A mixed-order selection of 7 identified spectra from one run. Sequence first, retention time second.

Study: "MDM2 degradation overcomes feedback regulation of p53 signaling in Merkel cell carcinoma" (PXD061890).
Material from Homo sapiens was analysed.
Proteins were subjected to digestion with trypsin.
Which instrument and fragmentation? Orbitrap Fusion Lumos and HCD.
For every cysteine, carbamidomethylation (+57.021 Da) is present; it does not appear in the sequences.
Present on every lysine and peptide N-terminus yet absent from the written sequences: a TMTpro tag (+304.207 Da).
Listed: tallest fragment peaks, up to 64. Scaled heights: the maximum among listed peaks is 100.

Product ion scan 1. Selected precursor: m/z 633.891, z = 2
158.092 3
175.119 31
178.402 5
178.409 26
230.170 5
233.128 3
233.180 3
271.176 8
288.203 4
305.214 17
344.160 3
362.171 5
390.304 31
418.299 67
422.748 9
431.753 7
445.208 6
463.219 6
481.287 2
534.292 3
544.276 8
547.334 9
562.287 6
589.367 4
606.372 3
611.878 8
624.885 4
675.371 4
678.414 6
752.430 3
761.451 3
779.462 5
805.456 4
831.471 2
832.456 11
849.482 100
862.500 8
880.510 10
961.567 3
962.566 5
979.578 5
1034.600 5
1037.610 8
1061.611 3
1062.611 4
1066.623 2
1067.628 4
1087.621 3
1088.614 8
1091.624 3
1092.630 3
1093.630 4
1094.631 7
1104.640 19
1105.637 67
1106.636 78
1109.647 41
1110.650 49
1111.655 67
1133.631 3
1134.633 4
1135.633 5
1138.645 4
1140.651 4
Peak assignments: [(175.119, "y1+ +R"), (288.203, "y2+ +L"), (589.367, "y5+ +TTV"), (752.430, "y6+ +Y"), (849.482, "y7+ +P"), (418.299, "b1+ +I"), (678.414, "b3+ +PY"), (779.462, "b4+ +T"), (880.510, "b5+ +T"), (979.578, "b6+ +V"), (158.092, "y1-NH3+"), (271.176, "y2-NH3+"), (831.471, "y7-H2O+"), (832.456, "y7-NH3+"), (761.451, "b4-H2O+"), (862.500, "b5-H2O+"), (961.567, "b6-H2O+"), (390.304, "a1+"), (624.885, "prec-H2O++"), (344.160, "int. PYT-H2O"), (362.171, "int. PYT"), (463.219, "int. PYTT"), (562.287, "int. PYTTV"), (675.371, "int. PYTTVL"), (305.214, "cleaved tag")]
Rank 1: IPYTTVLR
Conf.: 99%
tR = 40.4 min

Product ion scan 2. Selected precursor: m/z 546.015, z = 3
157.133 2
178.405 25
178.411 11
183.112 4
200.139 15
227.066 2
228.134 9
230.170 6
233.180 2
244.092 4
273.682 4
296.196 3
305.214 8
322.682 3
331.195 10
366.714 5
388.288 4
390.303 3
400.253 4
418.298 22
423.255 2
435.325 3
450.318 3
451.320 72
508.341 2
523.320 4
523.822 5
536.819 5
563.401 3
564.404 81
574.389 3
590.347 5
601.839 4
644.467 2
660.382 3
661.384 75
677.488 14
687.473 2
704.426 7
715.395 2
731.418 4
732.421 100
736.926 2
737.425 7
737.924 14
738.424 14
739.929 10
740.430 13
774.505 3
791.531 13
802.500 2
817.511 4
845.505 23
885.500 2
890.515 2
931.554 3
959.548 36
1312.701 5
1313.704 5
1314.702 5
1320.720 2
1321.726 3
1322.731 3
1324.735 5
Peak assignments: [(451.320, "y1+ +K"), (564.404, "y2+ +L"), (677.488, "y3+ +I"), (791.531, "y4+ +N"), (418.298, "b1+ +L"), (661.384, "b3+ +QD"), (732.421, "b4+ +A"), (845.505, "b5+ +I"), (959.548, "b6+ +N"), (774.505, "y4-NH3+"), (715.395, "b4-NH3+"), (390.303, "a1+"), (704.426, "a4+"), (817.511, "a5+"), (931.554, "a6+"), (200.139, "int. IN-CO"), (228.134, "int. IN"), (244.092, "int. QD"), (305.214, "cleaved tag")]
Rank 1: LQDAINILK
Conf.: 99%
tR = 68.8 min

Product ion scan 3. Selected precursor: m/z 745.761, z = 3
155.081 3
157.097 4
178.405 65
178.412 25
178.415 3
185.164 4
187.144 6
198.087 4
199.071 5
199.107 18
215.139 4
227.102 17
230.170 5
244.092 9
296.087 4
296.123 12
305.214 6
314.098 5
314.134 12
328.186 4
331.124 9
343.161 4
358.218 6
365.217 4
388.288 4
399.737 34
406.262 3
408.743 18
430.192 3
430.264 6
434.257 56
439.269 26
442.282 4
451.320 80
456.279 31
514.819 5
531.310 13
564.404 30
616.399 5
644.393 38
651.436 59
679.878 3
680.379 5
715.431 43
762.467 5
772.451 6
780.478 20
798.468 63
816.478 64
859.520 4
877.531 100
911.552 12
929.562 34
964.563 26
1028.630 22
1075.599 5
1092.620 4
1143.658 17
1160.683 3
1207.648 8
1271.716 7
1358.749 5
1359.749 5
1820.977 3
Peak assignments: [(451.320, "y1+ +K"), (564.404, "y2+ +L"), (651.436, "y3+ +S"), (780.478, "y4+ +E"), (877.531, "y5+ +P"), (439.269, "y5++"), (964.563, "y6+ +S"), (1092.620, "y7+ +Q"), (1207.648, "y8+ +D"), (434.257, "b1+ +E"), (531.310, "b2+ +P"), (644.393, "b3+ +L"), (715.431, "b4+ +A"), (816.478, "b5+ +T"), (929.562, "b6+ +L"), (1028.630, "b7+ +V"), (1143.658, "b8+ +D"), (1271.716, "b9+ +Q"), (1358.749, "b10+ +S"), (762.467, "y4-H2O+"), (859.520, "y5-H2O+"), (430.264, "y5-H2O++"), (1075.599, "y7-NH3+"), (798.468, "b5-H2O+"), (911.552, "b6-H2O+"), (406.262, "a1+"), (616.399, "a3+"), (187.144, "int. TL-CO"), (199.107, "int. PE-CO"), (215.139, "int. TL"), (227.102, "int. PE"), (244.092, "int. DQ"), (296.123, "int. SPE-H2O"), (314.134, "int. SPE"), (328.186, "int. LVD"), (331.124, "int. DQS"), (343.161, "int. VDQ"), (430.192, "int. VDQS"), (305.214, "cleaved tag"), (1359.749, "b10+ iso1")]
Rank 1: EPLATLVDQSPESLK
Conf.: 99%
tR = 62.9 min

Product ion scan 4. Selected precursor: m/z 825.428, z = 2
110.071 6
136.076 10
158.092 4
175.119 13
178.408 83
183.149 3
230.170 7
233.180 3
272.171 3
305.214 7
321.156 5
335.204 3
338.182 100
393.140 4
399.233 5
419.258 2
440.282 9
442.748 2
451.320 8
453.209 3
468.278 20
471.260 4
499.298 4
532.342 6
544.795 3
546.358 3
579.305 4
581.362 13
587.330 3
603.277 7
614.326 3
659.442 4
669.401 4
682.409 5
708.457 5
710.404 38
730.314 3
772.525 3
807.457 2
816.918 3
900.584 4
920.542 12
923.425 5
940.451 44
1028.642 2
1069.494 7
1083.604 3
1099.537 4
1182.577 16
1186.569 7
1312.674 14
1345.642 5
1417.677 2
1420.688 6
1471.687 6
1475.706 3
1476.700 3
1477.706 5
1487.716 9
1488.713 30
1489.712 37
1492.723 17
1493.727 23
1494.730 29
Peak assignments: [(175.119, "y1+ +R"), (338.182, "y2+ +Y"), (453.209, "y3+ +D"), (730.314, "y5+ +YN"), (940.451, "y7+ +PL"), (1069.494, "y8+ +E"), (1182.577, "y9+ +L"), (468.278, "b1+ +Y"), (581.362, "b2+ +L"), (710.404, "b3+ +E"), (807.457, "b4+ +P"), (920.542, "b5+ +L"), (1083.604, "b6+ +Y"), (1312.674, "b8+ +ND"), (158.092, "y1-NH3+"), (321.156, "y2-NH3+"), (923.425, "y7-NH3+"), (440.282, "a1+"), (682.409, "a3+"), (816.918, "prec-NH3++"), (393.140, "int. YND"), (603.277, "int. PLYND"), (136.076, "Imm-Y"), (305.214, "cleaved tag")]
Rank 1: YLEPLYNDYR
Conf.: 99%
tR = 39.9 min

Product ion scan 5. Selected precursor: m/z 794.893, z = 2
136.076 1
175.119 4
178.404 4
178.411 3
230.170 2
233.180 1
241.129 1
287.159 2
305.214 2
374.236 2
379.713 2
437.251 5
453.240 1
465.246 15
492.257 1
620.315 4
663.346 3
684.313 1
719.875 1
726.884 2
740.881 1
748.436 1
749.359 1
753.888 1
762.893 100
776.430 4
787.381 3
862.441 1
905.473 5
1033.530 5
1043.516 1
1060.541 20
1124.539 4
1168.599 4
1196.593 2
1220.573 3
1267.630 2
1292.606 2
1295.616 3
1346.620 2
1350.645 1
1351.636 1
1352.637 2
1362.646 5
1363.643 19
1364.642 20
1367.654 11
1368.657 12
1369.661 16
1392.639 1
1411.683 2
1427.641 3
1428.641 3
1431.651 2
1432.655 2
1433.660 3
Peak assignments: [(175.119, "y1+ +R"), (684.313, "y5+"), (1124.539, "y9+"), (465.246, "b1+ +C"), (663.346, "b3+ +PT"), (776.430, "b4+ +L"), (905.473, "b5+ +E"), (1033.530, "b6+ +Q"), (1196.593, "b7+ +Y"), (1267.630, "b8+ +A"), (492.257, "y4-CH4SO+"), (620.315, "y5-CH4SO+"), (749.359, "y6-CH4SO+"), (862.441, "y7-CH4SO+"), (1060.541, "y9-CH4SO+"), (437.251, "a1+"), (748.436, "a4+"), (1168.599, "a7+"), (762.893, "prec-CH4SO++"), (136.076, "Imm-Y"), (305.214, "cleaved tag")]
Rank 1: CPTLEQYAM(ox)R
Conf.: 99%
tR = 14.5 min

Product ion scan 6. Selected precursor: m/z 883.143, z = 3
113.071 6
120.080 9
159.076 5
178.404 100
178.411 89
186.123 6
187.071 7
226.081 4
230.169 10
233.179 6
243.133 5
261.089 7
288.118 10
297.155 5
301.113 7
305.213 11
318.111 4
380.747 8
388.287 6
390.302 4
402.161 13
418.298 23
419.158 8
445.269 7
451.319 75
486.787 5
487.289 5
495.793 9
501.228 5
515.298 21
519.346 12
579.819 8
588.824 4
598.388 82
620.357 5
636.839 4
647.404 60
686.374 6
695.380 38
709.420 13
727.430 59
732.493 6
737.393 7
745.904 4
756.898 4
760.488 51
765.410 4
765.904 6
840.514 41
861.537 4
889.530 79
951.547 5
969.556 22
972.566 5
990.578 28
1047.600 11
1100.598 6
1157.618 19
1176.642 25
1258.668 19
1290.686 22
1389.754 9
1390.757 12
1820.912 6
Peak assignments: [(451.319, "y1+ +K"), (598.388, "y2+ +F"), (727.430, "y3+ +E"), (840.514, "y4+ +L"), (969.556, "y5+ +E"), (1100.598, "y6+ +M"), (1157.618, "y7+ +G"), (1258.668, "y8+ +T"), (418.298, "b1+ +L"), (519.346, "b2+ +T"), (647.404, "b3+ +Q"), (760.488, "b4+ +I"), (889.530, "b5+ +E"), (990.578, "b6+ +T"), (1047.600, "b7+ +G"), (1176.642, "b8+ +E"), (1290.686, "b9+ +N"), (1389.754, "b10+ +V"), (709.420, "y3-H2O+"), (951.547, "y5-H2O+"), (972.566, "b6-H2O+"), (390.302, "a1+"), (732.493, "a4+"), (861.537, "a5+"), (159.076, "int. TG"), (187.071, "int. GE"), (243.133, "int. IE"), (261.089, "int. ME"), (288.118, "int. ETG"), (301.113, "int. GEN"), (318.111, "int. GME"), (402.161, "int. TGEN"), (419.158, "int. TGME"), (120.080, "Imm-F"), (305.213, "cleaved tag"), (1390.757, "b10+ iso1")]
Rank 1: LTQIETGENVTGMELEFK
Conf.: 99%
tR = 71.6 min

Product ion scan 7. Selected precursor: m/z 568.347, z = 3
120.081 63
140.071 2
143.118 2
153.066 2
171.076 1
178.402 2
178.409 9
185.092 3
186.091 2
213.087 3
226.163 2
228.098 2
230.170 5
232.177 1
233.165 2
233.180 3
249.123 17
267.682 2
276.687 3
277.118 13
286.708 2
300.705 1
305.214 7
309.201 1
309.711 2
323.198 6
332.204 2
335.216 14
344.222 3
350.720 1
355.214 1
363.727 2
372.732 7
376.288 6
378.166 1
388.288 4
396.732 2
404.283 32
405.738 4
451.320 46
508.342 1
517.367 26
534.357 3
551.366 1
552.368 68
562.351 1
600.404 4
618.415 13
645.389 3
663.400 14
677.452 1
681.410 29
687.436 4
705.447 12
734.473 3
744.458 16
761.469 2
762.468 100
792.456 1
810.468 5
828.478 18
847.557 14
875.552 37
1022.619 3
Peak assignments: [(451.320, "y1+ +K"), (226.163, "y1++"), (552.368, "y2+ +T"), (276.687, "y2++"), (681.410, "y3+ +E"), (828.478, "y4+ +F"), (404.283, "b1+ +V"), (517.367, "b2+ +L"), (618.415, "b3+ +T"), (705.447, "b4+ +S"), (762.468, "b5+ +G"), (875.552, "b6+ +I"), (1022.619, "b7+ +F"), (534.357, "y2-H2O+"), (267.682, "y2-H2O++"), (663.400, "y3-H2O+"), (332.204, "y3-H2O++"), (810.468, "y4-H2O+"), (405.738, "y4-H2O++"), (600.404, "b3-H2O+"), (687.436, "b4-H2O+"), (744.458, "b5-H2O+"), (376.288, "a1+"), (677.452, "a4+"), (734.473, "a5+"), (847.557, "a6+"), (249.123, "int. FE-CO"), (277.118, "int. FE"), (378.166, "int. FET"), (120.081, "Imm-F"), (305.214, "cleaved tag")]
Rank 1: VLTSGIFETK
Conf.: 99%
tR = 56.8 min